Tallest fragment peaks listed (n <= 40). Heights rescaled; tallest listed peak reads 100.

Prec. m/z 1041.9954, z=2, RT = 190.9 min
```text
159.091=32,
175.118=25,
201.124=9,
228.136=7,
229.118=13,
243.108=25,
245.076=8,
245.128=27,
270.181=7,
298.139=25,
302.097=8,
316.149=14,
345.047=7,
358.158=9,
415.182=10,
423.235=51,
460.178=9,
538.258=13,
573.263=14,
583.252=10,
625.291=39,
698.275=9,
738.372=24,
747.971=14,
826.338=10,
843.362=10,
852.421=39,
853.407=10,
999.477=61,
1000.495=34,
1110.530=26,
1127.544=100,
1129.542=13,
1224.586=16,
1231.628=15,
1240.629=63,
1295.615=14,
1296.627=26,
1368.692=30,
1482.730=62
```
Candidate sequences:
1. LDEGWNQIQFNLSDFTR	0.99
Modified residues: none | Theoretical neutral mass: 2081.9807 Da | Precursor mass error: -2.1 ppm | Bond coverage: 14 of 16 | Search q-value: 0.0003
Peak assignments: 1127.544 [y(9)] | 1240.629 [y(10)] | 1482.730 [y(12)] | 999.477 [y(8)] | 423.235 [y(3)] | 852.421 [y(7)] | 625.291 [y(5)] | 159.091 [imm(W)] | 1368.692 [y(11)] | 1110.530 [y(9)-NH3] | 175.118 [y(1)] | 243.108 [int(NQ)] | 298.139 [int(LSD-H2O)] | 738.372 [y(6)] | 316.149 [int(LSD)] | 229.118 [b(2)] | 538.258 [y(4)] | 843.362 [b(7)] | 583.252 [b(5)-H2O] | 826.338 [b(7)-NH3] | 415.182 [b(4)] | 698.275 [b(6)-NH3] | 358.158 [b(3)] | 201.124 [a(2)] | 245.076 [int(DE)] | 302.097 [int(DEG)] | 228.136 [int(NL)]

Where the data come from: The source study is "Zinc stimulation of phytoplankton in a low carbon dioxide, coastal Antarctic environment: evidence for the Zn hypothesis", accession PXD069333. Sample details: organism: marine phytoplankton community (marine metagenome); material: seawater particulate biomass on GFF filter; setting: coastal Antarctic surface ocean, shipboard incubation; treatment: unamended control. Protein cleavage by trypsin. Acquisition instrument: Orbitrap Fusion.